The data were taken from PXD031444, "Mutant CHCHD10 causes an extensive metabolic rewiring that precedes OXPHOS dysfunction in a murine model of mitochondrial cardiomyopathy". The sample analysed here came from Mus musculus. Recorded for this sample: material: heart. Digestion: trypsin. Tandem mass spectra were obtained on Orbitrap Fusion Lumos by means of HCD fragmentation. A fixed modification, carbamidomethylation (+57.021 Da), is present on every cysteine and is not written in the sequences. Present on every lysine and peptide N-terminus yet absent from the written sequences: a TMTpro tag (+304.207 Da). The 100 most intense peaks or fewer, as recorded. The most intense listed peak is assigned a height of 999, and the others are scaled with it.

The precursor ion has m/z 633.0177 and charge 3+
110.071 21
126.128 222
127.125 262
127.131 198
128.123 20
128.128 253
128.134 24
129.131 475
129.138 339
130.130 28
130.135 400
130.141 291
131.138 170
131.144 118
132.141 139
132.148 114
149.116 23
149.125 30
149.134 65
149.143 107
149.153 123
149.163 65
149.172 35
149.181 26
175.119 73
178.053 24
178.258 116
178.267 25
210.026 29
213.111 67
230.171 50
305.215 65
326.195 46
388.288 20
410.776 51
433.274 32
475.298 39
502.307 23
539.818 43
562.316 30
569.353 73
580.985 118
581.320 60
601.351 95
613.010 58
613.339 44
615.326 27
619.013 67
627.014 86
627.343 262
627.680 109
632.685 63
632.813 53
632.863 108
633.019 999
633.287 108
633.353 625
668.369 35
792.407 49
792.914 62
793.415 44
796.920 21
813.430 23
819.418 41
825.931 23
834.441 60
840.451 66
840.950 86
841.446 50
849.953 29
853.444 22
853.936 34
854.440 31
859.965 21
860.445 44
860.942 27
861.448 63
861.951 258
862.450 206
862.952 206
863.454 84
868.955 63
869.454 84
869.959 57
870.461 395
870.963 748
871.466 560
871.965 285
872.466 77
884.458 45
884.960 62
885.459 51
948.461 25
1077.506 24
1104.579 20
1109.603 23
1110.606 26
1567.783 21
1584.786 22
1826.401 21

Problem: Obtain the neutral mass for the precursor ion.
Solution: The expression (m/z − 1.00728) × 3 evaluates to 1896.031 Da.

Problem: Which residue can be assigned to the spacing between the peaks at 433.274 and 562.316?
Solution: The spacing of 129.042 matches glutamate (E), whose residue mass is 129.043.

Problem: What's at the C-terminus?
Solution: Arginine (R).

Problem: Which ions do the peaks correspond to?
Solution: 126.128 is reporter, 127.125 is reporter, 127.131 is reporter, 128.123 is reporter, 128.128 is reporter, 128.134 is reporter, 129.131 is reporter, 129.138 is reporter, 130.130 is reporter, 130.135 is reporter, 130.141 is reporter, 131.138 is reporter, 131.144 is reporter, 132.141 is reporter, 132.148 is reporter, 175.119 is y1+, 305.215 is tag ion, 410.776 is y4++, 433.274 is b1+, 475.298 is y5++, 539.818 is y6++, 562.316 is b2+, 627.014 is parent-H2O+++, 627.343 is parent-NH3+++, 627.680 is parent-NH3+++ isotope, 633.019 is parent+++, 633.353 is parent+++ isotope, 668.369 is y8++, 819.418 is b4+, 948.461 is b5+, 1077.506 is b6+

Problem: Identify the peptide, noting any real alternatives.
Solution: {"QEQEEEGRKR": "99%"}